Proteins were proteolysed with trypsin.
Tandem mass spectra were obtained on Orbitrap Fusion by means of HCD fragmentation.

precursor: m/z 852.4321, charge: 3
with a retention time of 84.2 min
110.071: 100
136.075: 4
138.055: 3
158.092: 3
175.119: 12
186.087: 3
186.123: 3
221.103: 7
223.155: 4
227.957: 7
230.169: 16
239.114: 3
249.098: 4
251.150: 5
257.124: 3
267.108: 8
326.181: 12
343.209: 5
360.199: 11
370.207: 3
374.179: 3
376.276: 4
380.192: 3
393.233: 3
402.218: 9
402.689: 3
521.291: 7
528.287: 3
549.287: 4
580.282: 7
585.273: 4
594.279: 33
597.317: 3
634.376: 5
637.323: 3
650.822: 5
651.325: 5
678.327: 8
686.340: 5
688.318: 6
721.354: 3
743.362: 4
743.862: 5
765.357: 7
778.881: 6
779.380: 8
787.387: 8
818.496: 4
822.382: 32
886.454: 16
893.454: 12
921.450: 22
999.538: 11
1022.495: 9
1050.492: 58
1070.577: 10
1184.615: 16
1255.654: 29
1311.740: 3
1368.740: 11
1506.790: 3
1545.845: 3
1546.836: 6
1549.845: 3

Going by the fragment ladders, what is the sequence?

Precursor m/z 852.4321 at 3+ works out to 2554.274 Da neutral mass.

Beginning at water plus a proton (19.018), read the y ions from the C-terminus:
y1 175.119: +156.101 = R
y3 343.209: +168.090 = possibly A + P (order not shown)
y5 528.287: +185.078 = possibly A + N, or G + Q (order not shown)
y6 688.318: +160.031 = C(+57.02)
y7 787.387: +99.069 = V
y8 886.454: +99.067 = V
y9 999.538: +113.084 = L/I
y10 1070.577: +71.039 = A
y11 1184.615: +114.038 = N
y12 1255.654: +71.039 = A
y13 1368.740: +113.086 = L/I
From the last y ion up to MH+: 1186.54 = an unresolved gap

We read the b series from the N-terminus, starting from a proton (1.007):
b2 402.218: +401.211 = possibly D + G, after taking off the terminal +229.16 (order not shown)
b3 549.287: +147.069 = F
b4 678.327: +129.040 = E
b5 765.357: +87.030 = S
b6 822.382: +57.025 = G
b7 921.450: +99.068 = V
b8 1050.492: +129.042 = E

The complement of y 1368.740 lies 137.06 from b 1050.492: H

Sequence with mass gaps: <gap 401.211>FESGVEHLANALVVC[+57.0215]<gap 185.078><gap 168.090>R. Leu and Ile weigh the same, so both are written L.

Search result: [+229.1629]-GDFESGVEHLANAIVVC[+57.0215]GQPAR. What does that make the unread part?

[+229.1629]-GD accounts for the 401.211 gap (calc. 401.211).
GQ accounts for the 185.078 gap (calc. 185.080).
PA accounts for the 168.090 gap (calc. 168.090).
The whole peptide comes to 2554.280 Da, against 2554.274 measured.

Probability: 0.99
Fragment assignments:
110.071	imm H
158.092	y1-NH3
175.119	y1
186.087	internal AN
223.155	internal HL-CO
230.169	intact tag
239.114	internal EH-CO
249.098	internal EH-H2O
251.150	internal HL
257.124	internal ANA
267.108	internal EH
326.181	y3-NH3
343.209	y3
370.207	internal LANA
380.192	internal EHL
402.218	b2
521.291	a3
528.287	y5
549.287	b3
585.273	b9-H2O^2
594.279	b9^2
650.822	b10^2
651.325	b10^2 isotope
678.327	b4
686.340	b11^2
688.318	y6
743.362	b12^2
743.862	b12^2 isotope
765.357	b5
778.881	b13^2
779.380	b13^2 isotope
787.387	y7
822.382	b6
886.454	y8
893.454	a7
921.450	b7
999.538	y9
1022.495	a8
1050.492	b8
1070.577	y10
1184.615	y11
1255.654	y12
1368.740	y13